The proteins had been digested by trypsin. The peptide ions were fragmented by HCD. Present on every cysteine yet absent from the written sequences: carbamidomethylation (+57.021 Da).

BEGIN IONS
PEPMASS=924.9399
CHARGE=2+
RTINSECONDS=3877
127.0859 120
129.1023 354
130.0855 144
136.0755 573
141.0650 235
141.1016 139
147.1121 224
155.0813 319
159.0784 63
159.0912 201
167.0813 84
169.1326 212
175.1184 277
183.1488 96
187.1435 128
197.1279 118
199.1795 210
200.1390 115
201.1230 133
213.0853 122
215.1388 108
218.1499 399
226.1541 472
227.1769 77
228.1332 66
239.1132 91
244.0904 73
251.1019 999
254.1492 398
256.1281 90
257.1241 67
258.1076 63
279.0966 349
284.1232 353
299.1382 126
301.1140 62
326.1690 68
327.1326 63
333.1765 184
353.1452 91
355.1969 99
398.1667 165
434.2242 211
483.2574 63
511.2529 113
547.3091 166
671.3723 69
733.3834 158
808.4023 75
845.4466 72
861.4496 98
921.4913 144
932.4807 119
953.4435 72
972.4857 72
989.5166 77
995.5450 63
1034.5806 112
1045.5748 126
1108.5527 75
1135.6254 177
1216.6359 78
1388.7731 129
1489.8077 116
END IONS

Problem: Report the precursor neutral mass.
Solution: That works out to 1847.865 Da: (m/z − 1.00728) × 2.

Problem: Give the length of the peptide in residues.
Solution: Number of residues: 16.

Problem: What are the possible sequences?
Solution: DYAPGENLQQWLTDAK
Reliability: 99%

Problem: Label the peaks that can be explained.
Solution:
147.1121 → y1 +K
218.1499 → y2 +A
333.1765 → y3 +D
434.2242 → y4 +T
547.3091 → y5 +L
733.3834 → y6 +W
861.4496 → y7 +Q
989.5166 → y8 +Q
1216.6359 → y10 +NL
279.0966 → b2 +DY
129.1023 → y1-H2O
130.0855 → y1-NH3
200.1390 → y2-H2O
201.1230 → y2-NH3
972.4857 → y8-NH3
251.1019 → a2
284.1232 → internal-PGE
301.1140 → internal-GEN
398.1667 → internal-PGEN
511.2529 → internal-PGENL
136.0755 → immonium Y
159.0912 → immonium W

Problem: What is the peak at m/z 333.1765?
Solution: You are looking at y3 at m/z 333.1765, which corresponds to the last 3 residues (DAK), charge 1+.